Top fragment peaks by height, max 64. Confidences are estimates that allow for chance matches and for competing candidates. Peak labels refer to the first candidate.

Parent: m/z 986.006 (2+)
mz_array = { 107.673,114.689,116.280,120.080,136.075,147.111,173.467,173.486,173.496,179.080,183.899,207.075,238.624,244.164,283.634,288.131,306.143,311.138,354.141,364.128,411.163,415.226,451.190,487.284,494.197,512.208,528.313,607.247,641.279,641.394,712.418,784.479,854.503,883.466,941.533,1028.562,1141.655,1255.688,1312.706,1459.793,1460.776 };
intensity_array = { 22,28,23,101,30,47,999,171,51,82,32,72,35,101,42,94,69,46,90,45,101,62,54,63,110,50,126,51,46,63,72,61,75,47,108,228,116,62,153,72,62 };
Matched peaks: 120.080 F immonium; 136.075 Y immonium; 147.111 y1; 179.080 a1; 207.075 b1; 244.164 y2; 288.131 internal-FGT-H2O; 306.143 internal-FGT; 354.141 b2; 411.163 b3; 415.226 y4; 494.197 b4-H2O; 512.208 b4; 528.313 y5; 641.394 y6; 854.503 y9; 941.533 y10; 1028.562 y11; 1141.655 y12; 1255.688 y13; 1312.706 y14; 1459.793 y15
Interpretation: [+43.0058]-YFGTFGNLSSAAAILGNPK (confidence 0.85)
Modified residues: carbamylation on the N-terminus
Theoretical neutral mass: 1969.9898 Da
Share of listed intensity explained: 51%
Bond coverage: 15 of 18
Protein's organism: Labeo rohita
Order taken from the database: G16-N17

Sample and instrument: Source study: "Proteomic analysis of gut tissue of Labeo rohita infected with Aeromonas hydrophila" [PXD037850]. The sample was taken from Labeo rohita. Conditions of this sample: material: intestine tissue; treatment: vehicle (PBS injection); time: 48 hours post infection. Proteolysis: trypsin. MS/MS on Orbitrap Fusion, fragmentation by HCD.